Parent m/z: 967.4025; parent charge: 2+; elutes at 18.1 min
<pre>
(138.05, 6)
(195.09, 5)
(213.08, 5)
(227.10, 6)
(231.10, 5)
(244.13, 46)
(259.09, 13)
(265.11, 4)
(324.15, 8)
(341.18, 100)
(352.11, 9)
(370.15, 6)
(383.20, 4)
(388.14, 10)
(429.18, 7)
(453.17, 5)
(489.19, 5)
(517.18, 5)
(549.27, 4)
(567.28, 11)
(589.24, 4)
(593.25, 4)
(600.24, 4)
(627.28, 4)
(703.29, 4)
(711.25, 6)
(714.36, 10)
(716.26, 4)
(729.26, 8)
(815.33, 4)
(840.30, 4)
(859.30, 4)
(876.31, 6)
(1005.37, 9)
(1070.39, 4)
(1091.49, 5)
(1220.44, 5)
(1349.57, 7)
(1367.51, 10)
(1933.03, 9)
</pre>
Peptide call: EEEEEETETNFPEPPQ
Chance of being right: 99%
Next best: none
Mass error: +8.0 ppm; Share of listed intensity explained: 65%; Protein's organism: Homo sapiens; Precursor neutral mass: 1932.790 Da; Order not shown by the fragments: E5-T7, T9-N10, P12-E13, P15-Q16
Fragment annotation: 341.18 y3+; 244.13 y2+; 259.09 b2+; 567.28 y5+; 388.14 b3+; 1367.51 b11+; 1005.37 b8+; 324.15 y3-NH3+; 227.10 y2-NH3+; 876.31 b7+; 517.18 b4+; 489.19 a4+; 231.10 a2+; 1220.44 b10+; 549.27 y5-H2O+

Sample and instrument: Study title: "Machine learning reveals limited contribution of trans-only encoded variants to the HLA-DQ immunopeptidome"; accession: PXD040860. Taxonomy: Homo sapiens. Recorded for this sample: run type: fraction series; strain: IHW09093; material: HLA-homozygous B lymphoblastoid cells; medium: RPMI with 15% fetal bovine serum and sodium pyruvate; extract: HLA-DQ-bound peptides (SPVL3 antibody affinity eluate); fraction: RP-HPLC fraction 19. Protease: none. Instrument: TripleTOF 5600.